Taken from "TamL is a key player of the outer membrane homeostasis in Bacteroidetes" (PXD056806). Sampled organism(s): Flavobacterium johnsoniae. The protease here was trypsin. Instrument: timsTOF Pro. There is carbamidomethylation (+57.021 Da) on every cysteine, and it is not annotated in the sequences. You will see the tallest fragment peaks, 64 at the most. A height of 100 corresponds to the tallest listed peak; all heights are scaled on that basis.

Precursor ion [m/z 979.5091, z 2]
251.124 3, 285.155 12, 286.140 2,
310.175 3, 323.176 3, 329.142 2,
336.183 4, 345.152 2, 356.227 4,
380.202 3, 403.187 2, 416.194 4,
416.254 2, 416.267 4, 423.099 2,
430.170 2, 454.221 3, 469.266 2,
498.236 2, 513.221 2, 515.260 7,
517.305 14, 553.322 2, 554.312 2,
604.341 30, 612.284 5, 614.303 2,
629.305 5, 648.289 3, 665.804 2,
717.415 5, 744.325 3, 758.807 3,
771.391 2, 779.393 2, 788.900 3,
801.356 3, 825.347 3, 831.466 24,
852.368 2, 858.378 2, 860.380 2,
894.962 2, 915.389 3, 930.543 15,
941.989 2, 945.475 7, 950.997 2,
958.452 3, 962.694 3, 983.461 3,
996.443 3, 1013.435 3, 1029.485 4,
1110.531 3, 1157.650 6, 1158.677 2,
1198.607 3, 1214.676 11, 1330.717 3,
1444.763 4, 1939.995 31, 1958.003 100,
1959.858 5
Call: GLNVMNDGGGIVNISTGLAR
Match probability: 0.98
Other possibilities: none close
Modified residues: none
Monoisotopic mass: 1957.0051 Da
Error: -0.7 ppm
Cleavages seen: 14 of 19
Order not shown by the fragments: L2-N3, V4-M5, G17-R20
Peak assignments:
m/z 285.155: b3
m/z 416.267: y4
m/z 498.236: b5-NH3
m/z 515.260: b5
m/z 517.305: y5
m/z 604.341: y6
m/z 612.284: b6-NH3
m/z 629.305: b6
m/z 717.415: y7
m/z 744.325: b7
m/z 779.393: y16-NH3++
m/z 801.356: b8
m/z 831.466: y8
m/z 858.378: b9
m/z 915.389: b10
m/z 930.543: y9
m/z 941.989: y19-H2O++
m/z 950.997: y19++
m/z 1110.531: b12-NH3
m/z 1157.650: y12
m/z 1214.676: y13
m/z 1958.003: precursor